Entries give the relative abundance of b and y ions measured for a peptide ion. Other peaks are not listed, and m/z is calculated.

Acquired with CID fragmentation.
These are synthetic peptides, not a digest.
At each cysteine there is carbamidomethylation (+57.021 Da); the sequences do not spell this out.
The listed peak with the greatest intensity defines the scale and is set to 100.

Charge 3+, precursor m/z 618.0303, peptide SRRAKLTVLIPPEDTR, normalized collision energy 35
175.119 ... 1 <y1>,
196.100 ... 1 <y3++>,
236.143 ... 1 <b4++>,
244.140 ... 1 <b2>,
276.167 ... 27 <y2>,
300.190 ... 1 <b5++>,
309.148 ... 1 <y5++>,
357.674 ... 4 <y6++>,
391.194 ... 2 <y3>,
400.242 ... 1 <b3>,
407.256 ... 1 <b7++>,
414.217 ... 1 <y7++>,
456.791 ... 2 <b8++>,
471.279 ... 1 <b4>,
513.333 ... 9 <b9++>,
520.236 ... 1 <y4>,
520.293 ... 1 <y9++>,
569.875 ... 21 <b10++>,
570.817 ... 15 <y10++>,
599.374 ... 5 <b5>,
618.401 ... 1 <b11++>,
627.359 ... 1 <y11++>,
666.927 ... 1 <b12++>,
691.406 ... 1 <y12++>,
712.458 ... 1 <b6>,
714.342 ... 18 <y6>,
731.449 ... 4 <b13++>,
788.962 ... 100 <b14++>,
813.505 ... 1 <b7>,
827.426 ... 4 <y7>,
839.486 ... 2 <b15++>,
912.574 ... 1 <b8>,
940.510 ... 1 <y8>,
1025.658 ... 1 <b9>,
1039.578 ... 1 <y9>,
1138.742 ... 3 <b10>,
1140.626 ... 1 <y10>,
1235.795 ... 1 <b11>,
1253.710 ... 1 <y11>,
1332.847 ... 1 <b12>,
1452.842 ... 1 <y13>

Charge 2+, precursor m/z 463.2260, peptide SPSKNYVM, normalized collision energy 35
150.058 ... 26 <y1>,
185.092 ... 8 <b2>,
249.127 ... 7 <y2>,
272.124 ... 1 <b3>,
327.668 ... 1 <y5++>,
339.166 ... 5 <b6++>,
371.184 ... 6 <y6++>,
388.701 ... 53 <b7++>,
400.219 ... 4 <b4>,
412.190 ... 2 <y3>,
419.710 ... 14 <y7++>,
514.262 ... 2 <b5>,
526.233 ... 1 <y4>,
654.328 ... 3 <y5>,
677.325 ... 20 <b6>,
741.360 ... 15 <y6>,
776.394 ... 100 <b7>,
838.413 ... 1 <y7>

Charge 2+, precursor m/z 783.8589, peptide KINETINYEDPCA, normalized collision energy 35
242.186 ... 5 <b2>,
250.086 ... 7 <y2>,
347.138 ... 79 <y3>,
350.205 ... 1 <b6++>,
356.229 ... 2 <b3>,
407.227 ... 1 <b7++>,
462.165 ... 39 <y4>,
485.272 ... 6 <b4>,
488.759 ... 1 <b8++>,
553.280 ... 1 <b9++>,
586.320 ... 8 <b5>,
591.208 ... 15 <y5>,
610.793 ... 9 <b10++>,
659.320 ... 4 <b11++>,
699.404 ... 58 <b6>,
739.335 ... 54 <b12++>,
754.271 ... 31 <y6>,
813.446 ... 26 <b7>,
868.314 ... 46 <y7>,
976.510 ... 38 <b8>,
981.398 ... 9 <y8>,
1082.446 ... 9 <y9>,
1105.552 ... 53 <b9>,
1211.489 ... 2 <y10>,
1220.579 ... 100 <b10>,
1317.632 ... 3 <b11>,
1325.531 ... 3 <y11>,
1438.615 ... 1 <y12>

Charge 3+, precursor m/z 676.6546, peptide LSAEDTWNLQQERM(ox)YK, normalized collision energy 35
201.123 ... 22 <b2>,
229.109 ... 2 <y3++>,
272.160 ... 7 <b3>,
307.160 ... 4 <y4++>,
310.176 ... 3 <y2>,
371.681 ... 4 <y5++>,
401.203 ... 16 <b4>,
435.711 ... 5 <y6++>,
457.212 ... 5 <y3>,
499.740 ... 11 <y7++>,
516.230 ... 13 <b5>,
556.282 ... 15 <y8++>,
613.303 ... 90 <y9++>,
613.313 ... 90 <y4>,
617.278 ... 15 <b6>,
706.343 ... 71 <y10++>,
742.355 ... 6 <y5>,
756.867 ... 100 <y11++>,
786.376 ... 11 <b13++>,
803.357 ... 12 <b7>,
859.894 ... 10 <b14++>,
870.414 ... 30 <y6>,
917.400 ... 16 <b8>,
941.425 ... 11 <b15++>,
998.472 ... 2 <y7>,
1030.484 ... 3 <b9>,
1111.556 ... 4 <y8>,
1158.543 ... 1 <b10>,
1225.599 ... 3 <y9>,
1286.601 ... 1 <b11>

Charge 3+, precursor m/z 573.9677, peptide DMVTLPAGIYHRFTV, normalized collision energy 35
219.134 ... 29 <y2>,
247.075 ... 40 <b2>,
261.655 ... 1 <y4++>,
330.185 ... 1 <y5++>,
346.143 ... 18 <b3>,
366.202 ... 1 <y3>,
411.716 ... 1 <y6++>,
447.191 ... 6 <b4>,
468.259 ... 1 <y7++>,
496.769 ... 1 <y8++>,
522.303 ... 2 <y4>,
532.288 ... 2 <y9++>,
560.275 ... 3 <b5>,
580.814 ... 46 <y10++>,
599.800 ... 1 <b11++>,
637.356 ... 23 <y11++>,
659.362 ... 2 <y5>,
677.850 ... 1 <b12++>,
687.880 ... 100 <y12++>,
737.414 ... 87 <y13++>,
751.385 ... 1 <b13++>,
785.386 ... 1 <b8>,
822.426 ... 2 <y6>,
898.470 ... 1 <b9>,
935.510 ... 1 <y7>,
992.531 ... 1 <y8>,
1061.534 ... 1 <b10>,
1063.568 ... 1 <y9>,
1160.621 ... 1 <y10>,
1198.593 ... 1 <b11>,
1273.705 ... 1 <y11>

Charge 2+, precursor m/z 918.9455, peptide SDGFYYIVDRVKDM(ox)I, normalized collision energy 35
260.088 ... 1 <b3>,
279.137 ... 2 <y2>,
394.164 ... 9 <y3>,
407.156 ... 4 <b4>,
496.266 ... 1 <y8++>,
522.259 ... 11 <y4>,
552.808 ... 4 <y9++>,
570.219 ... 8 <b5>,
608.785 ... 1 <b10++>,
621.328 ... 10 <y5>,
634.339 ... 3 <y10++>,
658.320 ... 4 <b11++>,
715.871 ... 16 <y11++>,
722.367 ... 2 <b12++>,
733.283 ... 11 <b6>,
777.429 ... 37 <y6>,
779.880 ... 43 <b13++>,
789.405 ... 6 <y12++>,
817.916 ... 100 <y13++>,
846.367 ... 13 <b7>,
853.398 ... 21 <b14++>,
875.429 ... 9 <y14++>,
892.456 ... 27 <y7>,
945.435 ... 4 <b8>,
991.524 ... 40 <y8>,
1060.462 ... 11 <b9>,
1104.608 ... 32 <y9>,
1216.563 ... 13 <b10>,
1267.672 ... 27 <y10>,
1315.632 ... 33 <b11>,
1430.735 ... 9 <y11>,
1443.727 ... 39 <b12>,
1558.754 ... 15 <b13>

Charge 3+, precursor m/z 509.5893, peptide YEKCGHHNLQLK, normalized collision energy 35
147.113 ... 2 <y1>,
251.173 ... 1 <y4++>,
260.197 ... 4 <y2>,
291.123 ... 1 <b4++>,
293.113 ... 16 <b2>,
308.195 ... 1 <y5++>,
319.634 ... 1 <b5++>,
376.724 ... 42 <y6++>,
388.163 ... 5 <b6++>,
388.255 ... 5 <y3>,
421.208 ... 2 <b3>,
445.254 ... 2 <y7++>,
456.693 ... 10 <b7++>,
473.764 ... 7 <y8++>,
501.340 ... 11 <y4>,
513.714 ... 1 <b8++>,
553.780 ... 24 <y9++>,
570.256 ... 2 <b9++>,
581.239 ... 3 <b4>,
615.382 ... 19 <y5>,
617.827 ... 100 <y10++>,
634.285 ... 21 <b10++>,
638.260 ... 1 <b5>,
682.349 ... 31 <y11++>,
690.828 ... 28 <b11++>,
752.441 ... 9 <y6>,
775.319 ... 16 <b6>,
889.500 ... 1 <y7>,
912.378 ... 1 <b7>,
946.522 ... 1 <y8>,
1026.421 ... 1 <b8>,
1106.552 ... 1 <y9>,
1139.505 ... 1 <b9>

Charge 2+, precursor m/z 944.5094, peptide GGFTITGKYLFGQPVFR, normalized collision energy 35
322.187 ... 4 <y2>,
363.166 ... 8 <b4>,
421.256 ... 2 <y3>,
463.243 ... 1 <b9++>,
476.250 ... 5 <b5>,
482.274 ... 1 <y8++>,
518.309 ... 48 <y4>,
577.298 ... 5 <b6>,
593.319 ... 1 <b11++>,
634.320 ... 4 <b7>,
646.367 ... 12 <y5>,
656.364 ... 4 <y11++>,
703.389 ... 64 <y6>,
706.888 ... 16 <y12++>,
734.385 ... 5 <b14++>,
762.414 ... 9 <b8>,
763.430 ... 16 <y13++>,
813.954 ... 9 <y14++>,
850.457 ... 59 <y7>,
857.454 ... 1 <b16++>,
887.488 ... 6 <y15++>,
915.999 ... 1 <y16++>,
925.478 ... 28 <b9>,
963.541 ... 56 <y8>,
1038.562 ... 22 <b10>,
1126.604 ... 100 <y9>,
1185.630 ... 24 <b11>,
1242.652 ... 7 <b12>,
1254.699 ... 19 <y10>,
1311.721 ... 50 <y11>,
1370.710 ... 25 <b13>,
1412.769 ... 50 <y12>,
1525.853 ... 6 <y13>,
1566.832 ... 3 <b15>,
1626.900 ... 1 <y14>,
1713.900 ... 5 <b16>

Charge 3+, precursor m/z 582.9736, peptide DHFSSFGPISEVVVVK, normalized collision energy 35
173.128 ... 1 <y3++>,
244.100 ... 1 <b4++>,
246.181 ... 6 <y2>,
253.093 ... 1 <b2>,
272.197 ... 1 <y5++>,
345.250 ... 12 <y3>,
361.151 ... 1 <b6++>,
380.234 ... 11 <y7++>,
389.661 ... 2 <b7++>,
400.162 ... 2 <b3>,
438.188 ... 28 <b8++>,
444.318 ... 14 <y4>,
485.303 ... 57 <y9++>,
487.194 ... 3 <b4>,
494.730 ... 34 <b9++>,
513.813 ... 26 <y10++>,
538.246 ... 38 <b10++>,
543.386 ... 18 <y5>,
574.226 ... 14 <b5>,
602.767 ... 6 <b11++>,
652.301 ... 15 <b12++>,
672.429 ... 27 <y6>,
674.380 ... 3 <y13++>,
701.836 ... 22 <b13++>,
721.294 ... 11 <b6>,
747.914 ... 1 <y14++>,
751.370 ... 22 <b14++>,
759.461 ... 100 <y7>,
778.315 ... 30 <b7>,
800.904 ... 23 <b15++>,
872.545 ... 7 <y8>,
875.368 ... 1 <b8>,
969.598 ... 4 <y9>,
988.452 ... 6 <b9>,
1026.619 ... 1 <y10>,
1075.484 ... 1 <b10>,
1204.527 ... 1 <b11>,
1303.595 ... 1 <b12>,
1402.664 ... 1 <b13>

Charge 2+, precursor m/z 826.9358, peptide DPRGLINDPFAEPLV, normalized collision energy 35
231.170 ... 1 <y2>,
328.223 ... 35 <y3>,
369.188 ... 1 <b3>,
426.210 ... 1 <b4>,
441.227 ... 1 <b8++>,
457.266 ... 6 <y4>,
489.754 ... 1 <b9++>,
528.303 ... 2 <y5>,
539.294 ... 4 <b5>,
563.288 ... 1 <b10++>,
598.807 ... 2 <b11++>,
652.378 ... 11 <b6>,
663.328 ... 15 <b12++>,
675.371 ... 3 <y6>,
711.854 ... 12 <b13++>,
766.421 ... 23 <b7>,
768.396 ... 75 <b14++>,
769.422 ... 12 <y14++>,
772.424 ... 28 <y7>,
881.448 ... 22 <b8>,
887.451 ... 6 <y8>,
978.500 ... 1 <b9>,
1001.494 ... 8 <y9>,
1114.578 ... 4 <y10>,
1125.569 ... 12 <b10>,
1196.606 ... 23 <b11>,
1227.662 ... 1 <y11>,
1284.683 ... 2 <y12>,
1325.648 ... 100 <b12>,
1422.701 ... 1 <b13>,
1440.785 ... 1 <y13>,
1535.785 ... 1 <b14>

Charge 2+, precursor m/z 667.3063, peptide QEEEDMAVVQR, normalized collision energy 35
258.108 ... 4 <b2>,
303.178 ... 24 <y2>,
352.200 ... 1 <y6++>,
387.151 ... 3 <b3>,
402.246 ... 100 <y3>,
409.713 ... 1 <y7++>,
474.234 ... 1 <y8++>,
501.314 ... 52 <y4>,
516.194 ... 3 <b4>,
538.756 ... 2 <y9++>,
572.352 ... 50 <y5>,
603.277 ... 2 <y10++>,
631.221 ... 6 <b5>,
703.392 ... 28 <y6>,
762.261 ... 5 <b6>,
818.419 ... 30 <y7>,
833.298 ... 7 <b7>,
932.367 ... 17 <b8>,
947.461 ... 13 <y8>,
1031.435 ... 6 <b9>,
1076.504 ... 20 <y9>,
1159.494 ... 3 <b10>,
1205.547 ... 1 <y10>

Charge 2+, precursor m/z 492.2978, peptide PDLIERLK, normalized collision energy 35
147.113 ... 3 <y1>,
213.087 ... 65 <b2>,
260.197 ... 4 <y2>,
273.174 ... 1 <y4++>,
326.171 ... 51 <b3>,
329.716 ... 1 <y5++>,
362.703 ... 7 <b6++>,
386.258 ... 100 <y6++>,
416.298 ... 35 <y3>,
419.245 ... 5 <b7++>,
439.255 ... 15 <b4>,
443.771 ... 24 <y7++>,
545.341 ... 83 <y4>,
568.298 ... 10 <b5>,
658.425 ... 75 <y5>,
724.399 ... 15 <b6>,
771.509 ... 95 <y6>,
837.483 ... 28 <b7>,
886.536 ... 26 <y7>